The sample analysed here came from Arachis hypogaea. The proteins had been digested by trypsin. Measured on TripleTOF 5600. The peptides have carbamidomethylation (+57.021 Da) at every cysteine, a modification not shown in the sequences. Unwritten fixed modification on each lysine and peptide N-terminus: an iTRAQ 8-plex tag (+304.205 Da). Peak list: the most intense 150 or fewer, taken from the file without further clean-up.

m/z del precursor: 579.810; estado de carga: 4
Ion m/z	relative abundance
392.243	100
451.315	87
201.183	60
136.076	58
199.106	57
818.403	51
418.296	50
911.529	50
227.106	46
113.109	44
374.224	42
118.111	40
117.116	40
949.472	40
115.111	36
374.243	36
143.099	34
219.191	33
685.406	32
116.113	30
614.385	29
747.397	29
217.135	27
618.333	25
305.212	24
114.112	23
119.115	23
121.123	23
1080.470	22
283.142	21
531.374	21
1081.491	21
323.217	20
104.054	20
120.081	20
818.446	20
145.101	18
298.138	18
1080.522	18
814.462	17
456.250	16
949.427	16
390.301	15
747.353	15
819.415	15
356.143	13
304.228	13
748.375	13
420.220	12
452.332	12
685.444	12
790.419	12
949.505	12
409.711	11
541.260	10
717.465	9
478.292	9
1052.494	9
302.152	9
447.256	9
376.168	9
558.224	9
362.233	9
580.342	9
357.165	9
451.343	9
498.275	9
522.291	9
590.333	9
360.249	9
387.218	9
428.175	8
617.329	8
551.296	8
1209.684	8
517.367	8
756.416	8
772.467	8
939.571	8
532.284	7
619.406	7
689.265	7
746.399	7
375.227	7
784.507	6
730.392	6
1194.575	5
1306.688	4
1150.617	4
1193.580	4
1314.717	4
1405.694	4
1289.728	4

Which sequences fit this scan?
SPEEAMMILVPEAYK (very high, 99%)

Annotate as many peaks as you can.
imm M 104.054; tag reporter 113.109; tag reporter 114.112; tag reporter 115.111; tag reporter 116.113; tag reporter 117.116; tag reporter 118.111; tag reporter 119.115; imm Y 136.076; int(PEA) 298.138; whole tag 305.212; int(PEE) 356.143; b1 392.243; y5-H2O^2 447.256; y1 451.315; int(PEEAM) 558.224; a3 590.333; y2 614.385; b3 618.333; y3 685.406; int(PEEAMM) 689.265; b4 747.397; y4 814.462; y5 911.529; b6 949.472; b7 1080.522; b8 1193.580; b9 1306.688

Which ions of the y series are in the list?
y1, y2, y3, y4 and y5.

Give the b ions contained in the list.
b1, b3, b4, b6, b7, b8 and b9.